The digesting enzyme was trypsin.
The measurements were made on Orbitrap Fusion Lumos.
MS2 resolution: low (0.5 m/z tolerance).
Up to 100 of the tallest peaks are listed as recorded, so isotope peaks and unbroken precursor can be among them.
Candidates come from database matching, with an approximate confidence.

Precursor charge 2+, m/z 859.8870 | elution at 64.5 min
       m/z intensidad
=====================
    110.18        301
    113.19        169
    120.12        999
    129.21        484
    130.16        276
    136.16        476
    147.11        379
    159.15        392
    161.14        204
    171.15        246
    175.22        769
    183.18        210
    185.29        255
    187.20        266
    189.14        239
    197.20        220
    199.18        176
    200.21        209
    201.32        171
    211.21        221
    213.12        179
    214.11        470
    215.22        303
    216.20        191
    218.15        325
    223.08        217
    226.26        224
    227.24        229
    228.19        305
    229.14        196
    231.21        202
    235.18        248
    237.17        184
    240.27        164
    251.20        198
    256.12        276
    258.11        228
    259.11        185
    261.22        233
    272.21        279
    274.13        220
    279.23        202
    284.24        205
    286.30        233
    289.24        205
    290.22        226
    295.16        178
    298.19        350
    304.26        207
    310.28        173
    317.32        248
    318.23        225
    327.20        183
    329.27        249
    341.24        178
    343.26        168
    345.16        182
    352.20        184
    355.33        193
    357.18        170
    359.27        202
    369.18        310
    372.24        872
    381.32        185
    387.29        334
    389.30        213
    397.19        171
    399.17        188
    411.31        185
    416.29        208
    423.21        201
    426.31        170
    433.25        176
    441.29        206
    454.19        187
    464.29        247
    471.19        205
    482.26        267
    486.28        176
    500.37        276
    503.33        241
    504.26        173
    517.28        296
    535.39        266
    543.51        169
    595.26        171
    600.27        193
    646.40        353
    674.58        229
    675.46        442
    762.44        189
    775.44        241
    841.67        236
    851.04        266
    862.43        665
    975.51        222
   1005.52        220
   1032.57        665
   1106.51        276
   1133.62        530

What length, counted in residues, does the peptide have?
It contains 15 residues.

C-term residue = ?
It is arginine (R).

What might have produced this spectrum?
GMFSYTGLSEEQVDR [0.99]

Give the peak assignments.
imm(F) (120.12), imm(Y) (136.16), a2 (161.14), b2-H2O (171.15), y1 (175.22), b2 (189.14), y2-H2O (272.21), y2 (290.22), y3-NH3 (372.24), y3 (389.30), b4 (423.21), y4 (517.28), y5 (646.40), y6 (775.44), p-H2O 2+ (851.04), y7 (862.43), y8 (975.51), y9 (1032.57), y10 (1133.62)

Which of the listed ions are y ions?
y1, y2, y3, y4, y5, y6, y7, y8, y9 and y10.

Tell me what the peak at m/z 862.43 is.
Peak at m/z 862.43, assigned y7: the last 7 residues (SEEQVDR), charge 1+.

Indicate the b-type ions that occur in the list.
b2 and b4.